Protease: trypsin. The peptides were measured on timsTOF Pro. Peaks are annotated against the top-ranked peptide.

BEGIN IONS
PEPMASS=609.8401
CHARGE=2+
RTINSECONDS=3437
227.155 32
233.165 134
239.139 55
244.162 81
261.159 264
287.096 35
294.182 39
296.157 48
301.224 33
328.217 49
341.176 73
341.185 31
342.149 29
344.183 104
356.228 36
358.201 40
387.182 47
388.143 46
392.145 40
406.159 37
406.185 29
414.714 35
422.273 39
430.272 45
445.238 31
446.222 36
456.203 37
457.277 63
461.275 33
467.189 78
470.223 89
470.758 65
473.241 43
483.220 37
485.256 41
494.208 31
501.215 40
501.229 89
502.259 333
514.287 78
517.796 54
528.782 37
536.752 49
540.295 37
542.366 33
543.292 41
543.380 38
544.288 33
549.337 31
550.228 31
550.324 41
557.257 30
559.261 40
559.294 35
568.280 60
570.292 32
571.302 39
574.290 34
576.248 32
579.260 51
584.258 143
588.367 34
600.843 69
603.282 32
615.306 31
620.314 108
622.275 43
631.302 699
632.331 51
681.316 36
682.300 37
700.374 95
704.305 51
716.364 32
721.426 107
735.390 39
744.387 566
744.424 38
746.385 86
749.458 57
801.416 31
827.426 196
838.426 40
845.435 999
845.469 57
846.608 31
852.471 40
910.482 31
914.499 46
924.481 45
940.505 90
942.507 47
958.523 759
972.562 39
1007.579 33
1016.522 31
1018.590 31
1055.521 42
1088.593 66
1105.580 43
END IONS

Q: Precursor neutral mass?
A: Multiplying (m/z − 1.00728) by 2 gives a neutral mass of 1217.666 Da.

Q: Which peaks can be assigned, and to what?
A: 233.165 [a2], 244.162 [y2], 261.159 [b2], 341.185 [y3-NH3], 356.228 [b3-H2O], 358.201 [y3], 388.143 [int. EGSN], 414.714 [y8-NH3^2], 445.238 [y4], 457.277 [b4-H2O], 470.758 [y9-H2O^2], 502.259 [y5], 544.288 [y10-H2O^2], 588.367 [b5], 600.843 [prec-H2O^2], 631.302 [y6], 744.387 [y7], 827.426 [y8-H2O], 845.435 [y8], 940.505 [y9-H2O], 958.523 [y9], 1055.521 [b10-NH3], 1105.580 [y10]

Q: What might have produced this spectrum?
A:
  LFLTLEGSNPK	99%

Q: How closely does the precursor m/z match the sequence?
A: Taking 609.8401 as the calculated m/z, the error equals 0.0 ppm.

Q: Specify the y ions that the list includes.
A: y2, y3, y4, y5, y6, y7, y8, y9 and y10.

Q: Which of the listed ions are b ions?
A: b2 and b5.

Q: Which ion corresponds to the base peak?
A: m/z 845.435 is identified as y8, representing the last 8 residues (TLEGSNPK), charge 1+.